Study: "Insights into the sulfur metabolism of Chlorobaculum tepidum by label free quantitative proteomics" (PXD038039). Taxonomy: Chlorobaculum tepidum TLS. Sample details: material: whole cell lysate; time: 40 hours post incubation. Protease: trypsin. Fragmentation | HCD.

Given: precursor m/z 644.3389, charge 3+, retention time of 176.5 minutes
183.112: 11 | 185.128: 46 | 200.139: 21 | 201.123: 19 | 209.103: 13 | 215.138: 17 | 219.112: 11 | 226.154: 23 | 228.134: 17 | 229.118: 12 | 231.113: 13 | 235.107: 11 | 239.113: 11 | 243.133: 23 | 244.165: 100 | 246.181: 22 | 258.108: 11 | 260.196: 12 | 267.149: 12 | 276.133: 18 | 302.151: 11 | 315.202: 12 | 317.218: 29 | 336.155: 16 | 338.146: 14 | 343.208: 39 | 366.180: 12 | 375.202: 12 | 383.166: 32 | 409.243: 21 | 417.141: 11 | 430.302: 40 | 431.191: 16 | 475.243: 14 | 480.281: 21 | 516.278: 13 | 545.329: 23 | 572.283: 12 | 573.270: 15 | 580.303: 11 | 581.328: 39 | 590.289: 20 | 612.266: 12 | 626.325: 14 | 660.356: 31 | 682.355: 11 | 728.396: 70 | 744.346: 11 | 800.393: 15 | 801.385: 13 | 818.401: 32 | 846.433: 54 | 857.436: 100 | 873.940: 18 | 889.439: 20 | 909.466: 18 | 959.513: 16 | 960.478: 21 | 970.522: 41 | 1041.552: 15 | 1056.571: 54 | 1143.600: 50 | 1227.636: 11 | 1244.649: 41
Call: IAFFAHTSPLWDDLGLK (99%)
PTMs: none
Chemical formula: C93H135N21O24
Theoretical neutral mass: 1929.9989 Da
Precursor error: -2.1 ppm
Intensity explained: 37%
Cleavages seen: 12 of 16
From protein: Photosystem P840 reaction center, large subunit (CT2020, Q8KAY0)
Protein's organism: Chlorobaculum tepidum
Precursor neutral mass: 1929.995 Da
Order not fixed by the main ion series: F3-H6, L16-K17
Peak identities:
185.128 b2
260.196 y2
317.218 y3
366.180 internal AFF
417.141 internal WDD
430.302 y4
545.329 y5
660.356 y6
682.355 y12-H2O++
846.433 y7
857.436 b8-H2O
873.940 y15++
909.466 y16++
959.513 y8
1056.571 y9
1143.600 y10
1244.649 y11
Looks chimeric with: QVFQSLDAALEFTAYVK [z=3] - b2 228.134, y2 246.181, b3 375.202, y3 409.243, y4 480.281, y5 581.328, b5 590.289, y6 728.396, b7 818.401, b8 889.439, b9 960.478, y8 970.522, y9 1041.552